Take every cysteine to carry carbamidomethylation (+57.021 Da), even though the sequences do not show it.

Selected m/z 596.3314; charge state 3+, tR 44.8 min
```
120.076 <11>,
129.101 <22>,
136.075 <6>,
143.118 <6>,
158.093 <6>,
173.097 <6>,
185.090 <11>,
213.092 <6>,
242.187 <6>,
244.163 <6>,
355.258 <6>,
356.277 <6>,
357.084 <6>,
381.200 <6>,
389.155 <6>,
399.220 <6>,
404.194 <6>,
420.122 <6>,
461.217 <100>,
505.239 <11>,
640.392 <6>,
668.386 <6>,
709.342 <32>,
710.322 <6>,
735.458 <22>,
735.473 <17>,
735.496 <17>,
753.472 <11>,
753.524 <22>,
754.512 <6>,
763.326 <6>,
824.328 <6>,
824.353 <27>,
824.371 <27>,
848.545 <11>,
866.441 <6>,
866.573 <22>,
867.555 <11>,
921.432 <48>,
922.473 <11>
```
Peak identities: 244.163 (y(2)+ +PK), 404.194 (y(3)+ +C), 505.239 (y(4)+ +T), 709.342 (y(6)+ +GF), 824.353 (y(7)+ +D), 921.432 (y(8)+ +P), 461.217 (y(8)++), 242.187 (b(2)+ +IK), 355.258 (b(3)+ +L), 753.472 (b(7)+), 866.573 (b(8)+ +L), 129.101 (y(1)-H2O+), 735.473 (b(7)-H2O+), 848.545 (b(8)-H2O+), 185.090 (int(SP)), 399.220 (int(ISPT))
Proposed peptide: IKLISPTLPDGFTCPK
Match probability: 0.99
Matched intensity: 60%
Neutral mass: 1785.972 Da
Residues the ladder does not order: I1-K2, I4-T7, G11-F12, P15-K16

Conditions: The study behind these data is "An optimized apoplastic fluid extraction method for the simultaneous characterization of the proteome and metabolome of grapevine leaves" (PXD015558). The sample under study is from Vitis vinifera. enzyme=trypsin. Spectra were acquired on TripleTOF 6600.